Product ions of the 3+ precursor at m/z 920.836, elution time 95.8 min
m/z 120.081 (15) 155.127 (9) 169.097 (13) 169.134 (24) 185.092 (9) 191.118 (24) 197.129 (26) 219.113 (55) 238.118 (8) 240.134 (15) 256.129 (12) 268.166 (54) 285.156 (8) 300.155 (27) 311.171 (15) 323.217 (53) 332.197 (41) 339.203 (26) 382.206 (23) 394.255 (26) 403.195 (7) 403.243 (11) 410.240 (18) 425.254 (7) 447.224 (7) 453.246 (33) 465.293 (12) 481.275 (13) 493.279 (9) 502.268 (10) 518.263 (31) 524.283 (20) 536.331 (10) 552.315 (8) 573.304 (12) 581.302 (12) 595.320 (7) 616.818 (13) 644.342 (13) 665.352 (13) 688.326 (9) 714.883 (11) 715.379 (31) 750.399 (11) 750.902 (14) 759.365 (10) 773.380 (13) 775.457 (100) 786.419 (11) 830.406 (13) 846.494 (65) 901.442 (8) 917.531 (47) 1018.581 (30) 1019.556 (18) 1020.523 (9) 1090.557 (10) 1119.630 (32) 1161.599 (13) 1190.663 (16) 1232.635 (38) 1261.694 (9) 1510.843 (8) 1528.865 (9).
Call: AFLADPSAFVAAAPVAAATTAAPAAAAAPAK[Label:13C(6)15N(2)] (99%)
Theoretical neutral mass: 2759.4738 Da; Precursor neutral mass: 2759.486 Da
Identified fragments: y9 775.457, y10 846.494, b2 219.113, int(APV) 268.166, y3 323.217, y11 917.531, b3 332.197, b13 1232.635, int(PAAAAA) 453.246, y13 1119.630, b5 518.263, y12 1018.581, int(LAD) 300.155, int(AAPV) 339.203, int(PV) 197.129, y4 394.255, int(PV-CO) 169.134, a2 191.118, int(PAAAA) 382.206, int(PVAAA) 410.240, y14 1190.663, immonium F 120.081, int(AAAP) 311.171, int(AAP) 240.134, int(AP) 169.097, b8 773.380, b12 1161.599, y5 465.293, int(PSA) 256.129, int(PSAFVA) 573.304, b11 1090.557, int(PSAFV) 502.268, y6 536.331, int(PS) 185.092, y1 155.127, y15 1261.694, y18 1528.865, int(PSA-H2O) 238.118, y18-H2O 1510.843, int(AAAA) 285.156, int(PSAF) 403.195, int(FLAD) 447.224

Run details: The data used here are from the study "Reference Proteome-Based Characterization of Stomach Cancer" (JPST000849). Origin (species): Homo sapiens. Recorded for this sample: strain: SNU-1; material: cells; health: stomach cancer; fraction: fraction 7. The peptides result from digestion with trypsin. Fragmentation by HCD; spectra measured on Q Exactive.